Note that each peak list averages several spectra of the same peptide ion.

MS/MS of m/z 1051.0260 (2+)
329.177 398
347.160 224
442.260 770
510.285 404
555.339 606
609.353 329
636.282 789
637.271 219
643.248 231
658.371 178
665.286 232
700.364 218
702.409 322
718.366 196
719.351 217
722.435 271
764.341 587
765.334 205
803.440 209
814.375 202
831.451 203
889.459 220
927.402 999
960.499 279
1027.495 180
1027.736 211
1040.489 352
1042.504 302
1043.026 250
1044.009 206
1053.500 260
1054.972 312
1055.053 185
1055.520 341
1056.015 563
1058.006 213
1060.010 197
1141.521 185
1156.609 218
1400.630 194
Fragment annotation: 329.177 = b4, 347.160 = y3, 442.260 = b5, 555.339 = b6, 636.282 = y6, 702.409 = b7, 764.341 = y7, 765.334 = y13-NH3++, 831.451 = b8, 927.402 = y8, 960.499 = b9, 1040.489 = y9, 1042.504 = precursor-NH3++, 1141.521 = y10, 1156.609 = b11-H2O
Match: ISGAILFEETLYQSTTDGR - 0.99
PTMs: none
Elemental formula: C92H145N23O33
Backbone bonds with an ion: 11 of 18

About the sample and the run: Species: Zea mays. Ion dissociation was performed by CID.